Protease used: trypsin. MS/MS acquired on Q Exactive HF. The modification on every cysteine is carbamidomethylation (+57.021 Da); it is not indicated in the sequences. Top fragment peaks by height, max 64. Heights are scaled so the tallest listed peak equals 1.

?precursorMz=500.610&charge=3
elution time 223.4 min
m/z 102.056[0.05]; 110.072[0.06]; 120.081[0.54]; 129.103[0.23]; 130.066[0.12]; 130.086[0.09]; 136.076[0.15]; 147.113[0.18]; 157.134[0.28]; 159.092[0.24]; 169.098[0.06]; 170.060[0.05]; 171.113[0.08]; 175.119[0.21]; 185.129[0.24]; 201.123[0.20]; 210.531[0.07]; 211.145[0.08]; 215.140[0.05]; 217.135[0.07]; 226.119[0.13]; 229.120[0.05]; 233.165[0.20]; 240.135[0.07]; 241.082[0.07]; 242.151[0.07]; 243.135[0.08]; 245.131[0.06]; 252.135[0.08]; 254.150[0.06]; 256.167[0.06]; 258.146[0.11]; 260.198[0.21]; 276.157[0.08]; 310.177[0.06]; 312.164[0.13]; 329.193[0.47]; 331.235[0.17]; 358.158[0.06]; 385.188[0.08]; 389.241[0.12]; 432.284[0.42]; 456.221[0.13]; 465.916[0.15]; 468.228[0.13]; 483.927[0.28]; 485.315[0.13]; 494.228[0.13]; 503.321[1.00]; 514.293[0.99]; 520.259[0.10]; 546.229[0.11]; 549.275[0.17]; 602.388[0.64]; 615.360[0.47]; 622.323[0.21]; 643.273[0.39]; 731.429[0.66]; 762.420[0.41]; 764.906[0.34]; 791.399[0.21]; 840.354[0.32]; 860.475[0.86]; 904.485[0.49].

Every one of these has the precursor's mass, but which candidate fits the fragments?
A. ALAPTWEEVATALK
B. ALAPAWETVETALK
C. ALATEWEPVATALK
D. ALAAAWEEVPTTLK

Chosen: A (ALAPTWEEVATALK). Matches (b and y ions) = 10 for A, 6 for B, 8 for C and 4 for D.

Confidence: 99%
Peak assignments:
147.11 → y1
260.20 → y2
331.24 → y3
432.28 → y4
503.32 → y5
602.39 → y6
731.43 → y7
860.48 → y8
185.13 → b2
256.17 → b3
129.10 → y1-H2O
130.09 → y1-NH3
157.13 → a2
385.19 → internal-PTW
643.27 → internal-PTWEE
102.06 → E immonium
159.09 → W immonium